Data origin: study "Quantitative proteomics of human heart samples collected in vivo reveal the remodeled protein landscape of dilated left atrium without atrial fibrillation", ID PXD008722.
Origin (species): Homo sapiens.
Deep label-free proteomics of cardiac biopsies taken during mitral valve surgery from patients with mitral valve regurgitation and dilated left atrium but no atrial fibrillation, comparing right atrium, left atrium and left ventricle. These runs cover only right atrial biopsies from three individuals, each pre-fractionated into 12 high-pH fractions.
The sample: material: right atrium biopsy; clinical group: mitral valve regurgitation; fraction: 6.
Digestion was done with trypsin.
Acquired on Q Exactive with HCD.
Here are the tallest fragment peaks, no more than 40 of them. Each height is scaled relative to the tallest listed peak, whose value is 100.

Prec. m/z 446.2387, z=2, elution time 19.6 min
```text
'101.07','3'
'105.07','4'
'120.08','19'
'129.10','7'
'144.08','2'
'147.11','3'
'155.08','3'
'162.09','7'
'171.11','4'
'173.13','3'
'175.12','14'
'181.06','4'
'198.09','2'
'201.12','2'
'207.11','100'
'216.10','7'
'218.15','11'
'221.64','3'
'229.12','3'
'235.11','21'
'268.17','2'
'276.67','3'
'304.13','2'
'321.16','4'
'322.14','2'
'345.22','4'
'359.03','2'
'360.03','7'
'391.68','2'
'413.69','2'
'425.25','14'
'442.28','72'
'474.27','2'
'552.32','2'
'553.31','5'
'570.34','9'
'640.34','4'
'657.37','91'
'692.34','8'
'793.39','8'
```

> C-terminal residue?
Arginine (R).

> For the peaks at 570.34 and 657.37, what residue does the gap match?
The interval measures 87.03 and matches serine (S), residue mass 87.03.

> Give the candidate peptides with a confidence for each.
SFSQPGLR
Posterior probability: 99%

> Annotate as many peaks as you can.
{"imm(Q)": 101.07, "imm(F)": 120.08, "int. PG": 155.08, "int. GL": 171.11, "y1": 175.12, "int. SQ-H2O": 198.09, "a2": 207.11, "int. SQ": 216.10, "y4++": 221.64, "b2": 235.11, "int. PGL": 268.17, "b3-H2O": 304.13, "b3": 322.14, "y3": 345.22, "y4-NH3": 425.25, "y4": 442.28, "y5-NH3": 553.31, "y5": 570.34, "y6-NH3": 640.34, "y6": 657.37}

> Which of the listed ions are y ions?
y1, y3, y4, y5 and y6.

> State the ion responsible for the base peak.
The peak at m/z 207.11 is the ion a2, which here means the first 2 residues (SF), charge 1+, minus CO.

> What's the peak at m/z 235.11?
The m/z 235.11 peak is b2, meaning the first 2 residues (SF), charge 1+.

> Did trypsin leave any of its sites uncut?
No missed sites.